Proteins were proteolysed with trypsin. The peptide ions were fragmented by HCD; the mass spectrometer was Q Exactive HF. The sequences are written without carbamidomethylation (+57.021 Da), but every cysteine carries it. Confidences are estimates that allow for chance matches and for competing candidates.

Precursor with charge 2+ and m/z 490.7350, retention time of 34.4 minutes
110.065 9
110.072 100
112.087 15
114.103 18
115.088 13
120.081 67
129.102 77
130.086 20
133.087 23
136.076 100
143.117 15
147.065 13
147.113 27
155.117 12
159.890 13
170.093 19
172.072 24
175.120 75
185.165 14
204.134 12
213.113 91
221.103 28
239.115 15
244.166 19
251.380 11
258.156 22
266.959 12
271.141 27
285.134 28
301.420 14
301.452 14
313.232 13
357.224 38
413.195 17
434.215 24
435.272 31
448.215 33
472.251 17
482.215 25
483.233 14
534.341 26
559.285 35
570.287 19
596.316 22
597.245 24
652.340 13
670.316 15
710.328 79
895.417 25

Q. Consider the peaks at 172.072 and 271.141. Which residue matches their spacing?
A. The separation is 99.069, consistent with valine (V) at residue mass 99.068.

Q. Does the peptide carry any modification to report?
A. No modifications to list.

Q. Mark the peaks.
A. 112.087 = immonium R-NH3 | 120.081 = immonium F | 172.072 = b2 | 175.120 = y1 | 271.141 = b3 | 482.215 = y3 | 597.245 = y4 | 710.328 = y5

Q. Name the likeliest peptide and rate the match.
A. NGVIDCFR - firm, 98%

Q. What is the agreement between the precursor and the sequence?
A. Taking 490.7346 as the calculated m/z, the error equals +0.9 ppm.

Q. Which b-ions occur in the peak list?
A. b2 and b3.